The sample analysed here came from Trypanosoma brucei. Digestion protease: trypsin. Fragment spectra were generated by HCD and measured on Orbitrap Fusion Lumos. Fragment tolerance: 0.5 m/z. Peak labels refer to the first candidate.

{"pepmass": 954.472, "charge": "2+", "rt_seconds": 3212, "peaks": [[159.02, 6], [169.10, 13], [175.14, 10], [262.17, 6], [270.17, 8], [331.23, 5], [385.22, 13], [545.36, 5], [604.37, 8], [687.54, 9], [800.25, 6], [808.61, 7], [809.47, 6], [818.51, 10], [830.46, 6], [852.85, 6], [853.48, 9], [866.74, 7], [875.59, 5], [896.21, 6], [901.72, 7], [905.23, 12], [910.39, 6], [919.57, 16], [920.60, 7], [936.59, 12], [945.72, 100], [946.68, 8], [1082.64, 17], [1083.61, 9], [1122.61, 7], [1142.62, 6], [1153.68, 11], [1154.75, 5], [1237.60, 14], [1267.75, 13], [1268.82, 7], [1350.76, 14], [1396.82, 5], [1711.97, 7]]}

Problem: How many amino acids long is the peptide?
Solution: 18 residues long.

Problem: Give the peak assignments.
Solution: 169.10: a2 | 175.14: y1 | 270.17: y2-H2O | 545.36: y5 | 687.54: y7 | 808.61: b8-H2O | 818.51: y8 | 896.21: y17-H2O 2+ | 905.23: y17 2+ | 919.57: y9 | 920.60: y9 13C | 945.72: p-H2O 2+ | 1082.64: y10 | 1083.61: y10 13C | 1153.68: y11 | 1154.75: y11 13C | 1267.75: y12 | 1268.82: y12 13C | 1396.82: y13 | 1711.97: y16

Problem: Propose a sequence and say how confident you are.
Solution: VPSNNENAYTMAASAVLR (firm)

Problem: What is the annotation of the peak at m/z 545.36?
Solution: At m/z 545.36 the ion is y5, which denotes the last 5 residues (SAVLR), charge 1+.